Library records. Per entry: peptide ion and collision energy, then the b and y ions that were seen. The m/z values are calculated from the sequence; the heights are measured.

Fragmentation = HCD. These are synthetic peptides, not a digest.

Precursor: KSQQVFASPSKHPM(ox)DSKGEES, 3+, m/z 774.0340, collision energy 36
106.050 228 y1
216.134 281 b2
344.193 306 b3
472.251 149 b4
498.203 337 y9²⁺
549.251 163 y5
566.732 282 y10²⁺
571.320 486 b5
636.284 540 y6
663.352 534 b12²⁺
718.388 220 b6
722.822 458 y13²⁺
766.338 290 y14²⁺
789.425 309 b7
801.857 342 y15²⁺
842.909 260 b15²⁺
875.391 873 y16²⁺
924.925 378 y17²⁺
988.955 178 y18²⁺
995.399 999 y9
1188.637 254 b11

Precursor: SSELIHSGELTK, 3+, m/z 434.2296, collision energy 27
147.113 237 y1
175.071 510 b2
248.160 198 y2
304.114 63 b3
317.674 8 y6²⁺
334.174 11 b6²⁺
361.245 111 y3
386.203 907 y7²⁺
417.198 35 b4
442.745 499 y8²⁺
490.287 88 y4
499.287 593 y9²⁺
530.282 5 b5
547.309 167 y5
563.809 999 y10²⁺
577.788 3 b11²⁺
607.325 974 y11²⁺
634.341 592 y6
667.341 21 b6
754.373 24 b7
771.400 597 y7
884.484 155 y8
940.437 20 b9
997.568 34 y9
1053.521 6 b10

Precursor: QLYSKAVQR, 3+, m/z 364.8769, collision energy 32
175.119 999 y1
303.178 190 y2
344.709 116 y6²⁺
402.246 208 y3
473.283 200 y4
601.378 92 y5
688.410 80 y6

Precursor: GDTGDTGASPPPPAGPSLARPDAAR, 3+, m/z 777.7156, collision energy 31
173.056 8 b2
175.119 45 y1
246.156 6 y2
274.103 110 b3
317.193 149 y3
331.125 23 b4
446.152 41 b5
527.294 7 y10²⁺
529.273 18 y5
547.199 35 b6
555.804 21 y11²⁺
591.323 7 y12²⁺
604.221 28 b7
639.849 63 y13²⁺
675.258 47 b8
688.376 334 y14²⁺
736.902 450 y15²⁺
756.411 9 y7
762.290 52 b9
785.428 999 y16²⁺
828.944 434 y17²⁺
864.463 97 y18²⁺
892.974 220 y19²⁺
943.498 94 y20²⁺
1001.011 19 y21²⁺
1029.522 12 y22²⁺
1053.580 7 y10
1278.691 19 y13
1375.744 36 y14
1472.797 14 y15

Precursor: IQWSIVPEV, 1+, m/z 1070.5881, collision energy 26
242.150 345 b2
344.182 462 y3
428.229 117 b3
443.250 447 y4
515.261 301 b4
628.345 544 b5
727.414 999 b6

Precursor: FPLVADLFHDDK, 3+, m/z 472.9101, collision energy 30
147.113 155 y1
245.128 276 b2
257.616 143 y4²⁺
262.140 507 y2
331.151 99 y5²⁺
358.213 92 b3
377.167 233 y3
387.693 187 y6²⁺
445.206 139 y7²⁺
457.281 58 b4
480.725 478 y8²⁺
514.226 622 y4
528.318 10 b5
530.259 668 y9²⁺
578.295 34 b10²⁺
586.801 386 y10²⁺
635.327 245 y11²⁺
643.345 94 b6
661.294 421 y5
756.429 43 b7
774.378 255 y6
889.405 379 y7
903.497 7 b8
960.442 999 y8
1059.510 368 y9
1172.595 80 y10

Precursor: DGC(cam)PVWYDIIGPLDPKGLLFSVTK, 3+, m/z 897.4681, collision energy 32
147.113 122 y1
173.056 113 b2
248.160 218 y2
333.086 507 b3
347.229 53 y3
430.139 97 b4
434.261 114 y4
496.811 37 y9²⁺
529.208 127 b5
545.337 205 y10²⁺
581.329 115 y5
602.850 19 y11²⁺
694.413 82 y6
707.919 174 y13²⁺
715.287 49 b6
736.430 380 y14²⁺
792.972 206 y15²⁺
807.497 42 y7
849.514 88 y16²⁺
864.519 200 y8
878.350 11 b7
907.027 145 y17²⁺
988.559 162 y18²⁺
992.614 35 y9
1081.598 170 y19²⁺
1089.667 999 y10
1131.133 23 y20²⁺
1179.659 67 y21²⁺
1204.694 78 y11
1414.830 191 y13
1471.852 360 y14
1584.936 110 y15
1698.020 18 y16
1813.047 13 y17

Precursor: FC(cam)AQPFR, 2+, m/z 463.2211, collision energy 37
175.119 407 y1
308.106 208 b2
322.187 49 y2
379.143 41 b3
389.687 5 y6²⁺
419.240 671 y3
547.299 162 y4
618.336 999 y5
778.366 342 y6